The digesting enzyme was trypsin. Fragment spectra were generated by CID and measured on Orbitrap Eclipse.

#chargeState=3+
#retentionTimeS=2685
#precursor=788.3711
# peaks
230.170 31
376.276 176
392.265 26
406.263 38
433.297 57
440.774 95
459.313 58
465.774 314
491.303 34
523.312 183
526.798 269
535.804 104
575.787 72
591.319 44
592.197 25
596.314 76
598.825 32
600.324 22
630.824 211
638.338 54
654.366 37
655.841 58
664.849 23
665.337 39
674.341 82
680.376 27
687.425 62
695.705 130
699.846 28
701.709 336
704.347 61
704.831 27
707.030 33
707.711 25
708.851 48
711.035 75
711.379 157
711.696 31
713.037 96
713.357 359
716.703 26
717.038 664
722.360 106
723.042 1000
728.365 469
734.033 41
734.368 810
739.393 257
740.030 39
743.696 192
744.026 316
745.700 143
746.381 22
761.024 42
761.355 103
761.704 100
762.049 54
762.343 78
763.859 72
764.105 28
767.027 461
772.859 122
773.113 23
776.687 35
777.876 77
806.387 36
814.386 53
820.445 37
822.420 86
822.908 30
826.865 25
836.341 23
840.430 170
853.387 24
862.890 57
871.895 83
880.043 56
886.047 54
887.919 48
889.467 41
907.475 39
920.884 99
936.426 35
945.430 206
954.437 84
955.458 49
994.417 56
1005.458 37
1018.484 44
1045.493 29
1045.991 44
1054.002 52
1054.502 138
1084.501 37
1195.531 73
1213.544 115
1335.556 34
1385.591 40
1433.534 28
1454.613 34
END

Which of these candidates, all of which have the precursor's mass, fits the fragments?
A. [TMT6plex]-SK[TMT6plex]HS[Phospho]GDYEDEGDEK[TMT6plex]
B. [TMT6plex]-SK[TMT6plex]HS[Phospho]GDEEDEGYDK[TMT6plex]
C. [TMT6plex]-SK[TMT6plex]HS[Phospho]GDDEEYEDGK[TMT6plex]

[TMT6plex]-SK[TMT6plex]HS[Phospho]GDEEDEGYDK[TMT6plex], labeled B. b and y ion matches: 6 for A, 14 for B and 9 for C.

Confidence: strong, 95%
Alternative assignments: [TMT6plex]-S[Phospho]K[TMT6plex]HSGDEEDEGYDK[TMT6plex]	very weak, 5%
Ion assignments, assuming the first:
230.170 → cleaved tag
376.276 → y1
406.263 → b3^2
440.774 → b4-H3PO4^2
491.303 → y2
526.798 → b6-H3PO4^2
575.787 → b6^2
591.319 → b7-H3PO4^2
654.366 → y3
655.841 → b8-H3PO4^2
704.831 → b8^2
713.357 → b9-H3PO4^2
762.343 → b9^2
777.876 → b10-H3PO4^2
806.387 → b11-H3PO4^2
822.420 → y5-H2O
826.865 → b10^2
840.430 → y5
887.919 → b12-H3PO4^2
945.430 → b13-H3PO4^2
955.458 → y6
994.417 → b13^2
1084.501 → y7
1195.531 → y8-H2O
1213.544 → y8
1385.591 → y10
1454.613 → y11-H3PO4